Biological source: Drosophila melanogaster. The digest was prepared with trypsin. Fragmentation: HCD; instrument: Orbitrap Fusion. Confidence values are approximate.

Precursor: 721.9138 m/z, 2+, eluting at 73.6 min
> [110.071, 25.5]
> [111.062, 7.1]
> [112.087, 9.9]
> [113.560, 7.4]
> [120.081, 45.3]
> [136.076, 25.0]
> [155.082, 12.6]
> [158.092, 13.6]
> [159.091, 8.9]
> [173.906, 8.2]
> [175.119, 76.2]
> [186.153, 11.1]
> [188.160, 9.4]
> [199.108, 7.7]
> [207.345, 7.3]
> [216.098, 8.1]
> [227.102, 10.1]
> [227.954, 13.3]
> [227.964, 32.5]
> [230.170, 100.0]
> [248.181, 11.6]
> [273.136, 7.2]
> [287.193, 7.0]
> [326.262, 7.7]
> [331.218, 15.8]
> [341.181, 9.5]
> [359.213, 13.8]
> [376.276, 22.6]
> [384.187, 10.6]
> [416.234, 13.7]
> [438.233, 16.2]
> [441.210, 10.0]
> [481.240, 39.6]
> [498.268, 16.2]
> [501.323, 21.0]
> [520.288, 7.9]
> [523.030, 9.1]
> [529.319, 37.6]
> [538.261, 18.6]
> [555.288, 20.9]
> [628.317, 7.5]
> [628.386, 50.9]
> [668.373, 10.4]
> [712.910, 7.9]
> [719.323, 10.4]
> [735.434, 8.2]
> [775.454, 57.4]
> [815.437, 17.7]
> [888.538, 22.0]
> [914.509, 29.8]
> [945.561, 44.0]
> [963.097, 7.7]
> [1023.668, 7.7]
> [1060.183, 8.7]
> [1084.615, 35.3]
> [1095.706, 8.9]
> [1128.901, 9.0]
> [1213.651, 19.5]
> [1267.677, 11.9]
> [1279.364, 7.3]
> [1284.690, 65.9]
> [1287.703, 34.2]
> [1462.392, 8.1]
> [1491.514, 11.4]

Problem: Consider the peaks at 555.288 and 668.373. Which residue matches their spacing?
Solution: The observed gap, 113.085, agrees with the residue mass of leucine or isoleucine (L/I), 113.084.

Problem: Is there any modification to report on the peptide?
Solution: Yes, a TMT 6/10/11-plex tag on the N-terminus.

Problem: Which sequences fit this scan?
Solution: (tmt)-EGLVFLGPPER
Posterior probability: 99%
Alternative assignments: n/a

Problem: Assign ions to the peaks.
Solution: 175.119 [y1], 498.268 [y4], 555.288 [y5], 668.373 [y6], 815.437 [y7], 914.509 [y8], 1084.615 [y10], 359.213 [b1], 416.234 [b2], 529.319 [b3], 628.386 [b4], 775.454 [b5], 888.538 [b6], 945.561 [b7], 158.092 [y1-NH3], 384.187 [y3-NH3], 481.240 [y4-NH3], 538.261 [y5-NH3], 331.218 [a1], 501.323 [a3], 712.910 [prec-H2O++], 155.082 [GP internal], 199.108 [PE-CO internal], 227.102 [PE internal], 112.087 [R-NH3 immonium], 120.081 [F immonium], 230.170 [tag ion]

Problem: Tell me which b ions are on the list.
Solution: b1, b2, b3, b4, b5, b6 and b7.

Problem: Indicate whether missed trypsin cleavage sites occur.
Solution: No.

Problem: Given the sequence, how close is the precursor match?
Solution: The m/z calculates to 721.9139, so the error is -0.1 ppm.

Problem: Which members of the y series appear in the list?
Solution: y1, y4, y5, y6, y7, y8 and y10.